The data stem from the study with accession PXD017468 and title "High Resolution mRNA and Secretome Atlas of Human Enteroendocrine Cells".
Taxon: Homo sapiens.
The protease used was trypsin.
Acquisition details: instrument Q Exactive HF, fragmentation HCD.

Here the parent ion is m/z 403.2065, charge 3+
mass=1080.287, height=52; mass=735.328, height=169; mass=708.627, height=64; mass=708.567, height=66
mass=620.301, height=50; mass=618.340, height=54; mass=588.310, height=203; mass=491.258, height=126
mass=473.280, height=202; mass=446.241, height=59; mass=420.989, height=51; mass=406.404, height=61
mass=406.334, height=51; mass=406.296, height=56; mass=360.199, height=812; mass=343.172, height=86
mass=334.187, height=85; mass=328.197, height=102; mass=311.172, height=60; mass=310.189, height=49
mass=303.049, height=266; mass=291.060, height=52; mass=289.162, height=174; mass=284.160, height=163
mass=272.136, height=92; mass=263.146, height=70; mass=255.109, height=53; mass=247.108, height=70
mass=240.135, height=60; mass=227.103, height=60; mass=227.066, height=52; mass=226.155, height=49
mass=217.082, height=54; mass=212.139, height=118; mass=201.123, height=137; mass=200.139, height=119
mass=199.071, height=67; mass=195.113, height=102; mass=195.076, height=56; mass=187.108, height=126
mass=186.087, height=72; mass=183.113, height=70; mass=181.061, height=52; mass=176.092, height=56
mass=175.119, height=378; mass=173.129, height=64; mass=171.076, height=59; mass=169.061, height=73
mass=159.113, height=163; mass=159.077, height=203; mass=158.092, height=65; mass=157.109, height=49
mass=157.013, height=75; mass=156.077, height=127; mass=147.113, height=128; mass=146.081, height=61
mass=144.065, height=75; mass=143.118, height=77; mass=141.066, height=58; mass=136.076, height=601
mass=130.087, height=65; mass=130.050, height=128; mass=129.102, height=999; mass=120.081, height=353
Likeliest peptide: KAQYEDIANR, probability 99%
Monoisotopic mass: 1206.5993 Da | Mass error: -1.3 ppm | Matched intensity: 40% | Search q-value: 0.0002 | Precursor neutral mass: 1206.598 Da | Cleavage: one end was not made by the enzyme | Residues whose order the peaks leave open: K1-A2
Interpreted peaks:
m/z 136.08: Imm-Y
m/z 157.11: y1-18
m/z 158.09: y1-17
m/z 175.12: y1
m/z 183.11: b2-17
m/z 200.14: b2
m/z 272.14: y2-17
m/z 289.16: y2
m/z 310.19: b3-18
m/z 311.17: b3-17
m/z 328.20: b3
m/z 343.17: y3-17
m/z 360.20: y3
m/z 473.28: y4
m/z 491.26: b4
m/z 588.31: y5
m/z 620.30: b5
m/z 735.33: b6